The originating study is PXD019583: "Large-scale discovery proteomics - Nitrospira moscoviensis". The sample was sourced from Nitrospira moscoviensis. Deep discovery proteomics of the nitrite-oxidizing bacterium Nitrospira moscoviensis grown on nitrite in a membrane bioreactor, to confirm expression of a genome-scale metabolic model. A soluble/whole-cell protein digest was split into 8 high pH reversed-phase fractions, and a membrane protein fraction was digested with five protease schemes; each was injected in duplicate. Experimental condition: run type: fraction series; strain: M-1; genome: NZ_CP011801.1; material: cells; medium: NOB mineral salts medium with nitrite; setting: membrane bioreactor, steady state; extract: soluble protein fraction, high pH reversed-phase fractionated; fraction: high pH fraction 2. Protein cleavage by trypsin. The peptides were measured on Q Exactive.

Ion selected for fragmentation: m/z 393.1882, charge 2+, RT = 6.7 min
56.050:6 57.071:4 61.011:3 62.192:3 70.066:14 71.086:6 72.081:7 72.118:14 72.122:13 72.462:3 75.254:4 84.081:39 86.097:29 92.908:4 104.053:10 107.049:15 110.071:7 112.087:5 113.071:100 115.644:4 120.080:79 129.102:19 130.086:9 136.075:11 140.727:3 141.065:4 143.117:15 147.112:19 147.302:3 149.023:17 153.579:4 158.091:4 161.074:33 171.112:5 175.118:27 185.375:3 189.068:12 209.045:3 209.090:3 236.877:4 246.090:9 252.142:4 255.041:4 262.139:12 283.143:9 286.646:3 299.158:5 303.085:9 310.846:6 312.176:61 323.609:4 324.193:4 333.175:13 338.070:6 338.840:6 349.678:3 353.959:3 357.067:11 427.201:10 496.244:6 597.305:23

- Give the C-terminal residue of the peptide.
  R, that is, arginine.

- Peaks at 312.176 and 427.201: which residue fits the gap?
  The match is aspartate (D): gap 115.025, residue mass 115.027.

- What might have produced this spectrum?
  GMGLDHR
Estimated confidence: 98%

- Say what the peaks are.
  86.097 -> imm L/I | 104.053 -> imm M | 110.071 -> imm H | 112.087 -> imm R-NH3 | 158.091 -> y1-NH3 | 161.074 -> a2 | 175.118 -> y1 | 189.068 -> b2 | 246.090 -> b3 | 299.158 -> y5 2+ | 312.176 -> y2 | 427.201 -> y3 | 597.305 -> y5

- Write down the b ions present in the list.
  b2 and b3.